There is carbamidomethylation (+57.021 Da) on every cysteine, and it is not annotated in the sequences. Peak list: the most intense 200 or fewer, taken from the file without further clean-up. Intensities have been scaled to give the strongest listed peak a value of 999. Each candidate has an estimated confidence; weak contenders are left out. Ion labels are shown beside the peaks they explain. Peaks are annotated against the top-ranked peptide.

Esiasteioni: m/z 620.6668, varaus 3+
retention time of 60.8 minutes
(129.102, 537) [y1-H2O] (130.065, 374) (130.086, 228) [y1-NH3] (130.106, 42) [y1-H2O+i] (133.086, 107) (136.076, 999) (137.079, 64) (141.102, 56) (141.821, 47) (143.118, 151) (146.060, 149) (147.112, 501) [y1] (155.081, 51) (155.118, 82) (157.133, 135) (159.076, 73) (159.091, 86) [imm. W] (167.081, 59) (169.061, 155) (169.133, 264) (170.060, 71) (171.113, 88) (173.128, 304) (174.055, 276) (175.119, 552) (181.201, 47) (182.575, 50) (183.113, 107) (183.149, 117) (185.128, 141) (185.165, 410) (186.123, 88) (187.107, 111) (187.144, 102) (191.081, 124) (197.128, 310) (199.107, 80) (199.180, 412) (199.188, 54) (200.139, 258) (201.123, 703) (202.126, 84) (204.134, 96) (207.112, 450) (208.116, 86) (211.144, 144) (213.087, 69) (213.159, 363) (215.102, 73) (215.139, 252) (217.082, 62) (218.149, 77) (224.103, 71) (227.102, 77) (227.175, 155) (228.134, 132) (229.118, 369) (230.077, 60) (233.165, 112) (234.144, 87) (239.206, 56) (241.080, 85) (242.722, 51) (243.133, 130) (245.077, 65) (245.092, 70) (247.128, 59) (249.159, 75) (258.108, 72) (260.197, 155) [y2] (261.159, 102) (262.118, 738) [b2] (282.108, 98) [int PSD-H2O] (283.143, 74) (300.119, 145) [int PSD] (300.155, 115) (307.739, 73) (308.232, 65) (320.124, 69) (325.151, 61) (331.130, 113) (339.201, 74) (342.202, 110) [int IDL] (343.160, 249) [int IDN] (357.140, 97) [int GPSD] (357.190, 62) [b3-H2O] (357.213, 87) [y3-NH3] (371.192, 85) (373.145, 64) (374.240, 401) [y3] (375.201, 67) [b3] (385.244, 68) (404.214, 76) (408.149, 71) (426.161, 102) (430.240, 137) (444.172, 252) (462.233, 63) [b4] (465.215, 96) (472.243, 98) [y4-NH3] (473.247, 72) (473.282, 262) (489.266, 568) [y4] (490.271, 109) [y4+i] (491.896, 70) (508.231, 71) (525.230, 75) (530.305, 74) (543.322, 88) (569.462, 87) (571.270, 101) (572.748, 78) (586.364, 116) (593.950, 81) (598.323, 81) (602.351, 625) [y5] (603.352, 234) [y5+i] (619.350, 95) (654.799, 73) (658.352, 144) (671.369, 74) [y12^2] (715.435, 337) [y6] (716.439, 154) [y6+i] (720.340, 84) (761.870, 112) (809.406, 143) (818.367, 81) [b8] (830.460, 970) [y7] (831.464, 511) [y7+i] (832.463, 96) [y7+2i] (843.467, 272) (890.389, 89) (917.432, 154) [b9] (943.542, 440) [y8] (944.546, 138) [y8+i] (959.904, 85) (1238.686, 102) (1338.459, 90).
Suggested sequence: AW[+3.9949]ISGPSDVIDLIDNLK 85%
Chemical formula: C83H134N20O28; Calculated monoisotopic mass: 1858.9676 Da; Precursor error: +5.9 ppm; Backbone bonds with an ion: 13 of 16; Protein's organism: Acetivibrio thermocellus; Stretches of unproven order: A1-W2, P6-D8

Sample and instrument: Digestion was done with trypsin. The instrument was Q Exactive, and the fragmentation method was HCD.